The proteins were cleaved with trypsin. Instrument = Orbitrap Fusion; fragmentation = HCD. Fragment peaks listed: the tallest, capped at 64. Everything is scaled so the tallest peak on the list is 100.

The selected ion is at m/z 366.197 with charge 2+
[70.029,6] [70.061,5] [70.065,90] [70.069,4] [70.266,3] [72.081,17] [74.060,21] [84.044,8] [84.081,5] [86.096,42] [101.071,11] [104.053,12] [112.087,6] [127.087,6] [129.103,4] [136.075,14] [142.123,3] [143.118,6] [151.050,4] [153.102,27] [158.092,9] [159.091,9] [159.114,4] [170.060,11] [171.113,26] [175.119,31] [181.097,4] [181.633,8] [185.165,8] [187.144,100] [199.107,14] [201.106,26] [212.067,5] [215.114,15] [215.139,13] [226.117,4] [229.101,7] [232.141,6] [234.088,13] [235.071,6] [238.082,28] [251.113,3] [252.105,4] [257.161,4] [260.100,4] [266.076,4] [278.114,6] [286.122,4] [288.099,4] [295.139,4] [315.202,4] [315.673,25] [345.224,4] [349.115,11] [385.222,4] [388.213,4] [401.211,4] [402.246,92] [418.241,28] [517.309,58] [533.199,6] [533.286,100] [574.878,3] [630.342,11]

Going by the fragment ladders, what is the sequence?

With a charge of 2+, the precursor at m/z 366.197 amounts to 730.379 Da as a neutral molecule.

y-ion series, C-terminus onward, starting at 19.018 (water plus a proton):
y1 175.119: +156.101 = R
y2 232.141: +57.022 = G
y3 345.224: +113.083 = L/I
y4 402.246: +57.022 = G
y5 533.286: +131.040 = M
y6 630.342: +97.056 = P
The whole peptide (MH+) lies 101.04 above the last y ion, matching T

Spectrum assigned to TPMGIGR (calc. 730.380 Da). The mass differences alone cannot distinguish L from I.

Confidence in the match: 99%
Assignments: imm(P) (70.065), a1+ (74.060), imm(L/I) (86.096), imm(M) (104.053), imm(R-NH3) (112.087), y1-NH3+ (158.092), a2+ (171.113), y1+ (175.119), b2-H2O+ (181.097), b2+ (199.107), int(PM-CO) (201.106), y2-NH3+ (215.114), int(PM) (229.101), y2+ (232.141), int(PMG) (286.122), y6++ (315.673), y3+ (345.224), y4-NH3+ (385.222), y4+ (402.246), y5+ (533.286), y6+ (630.342)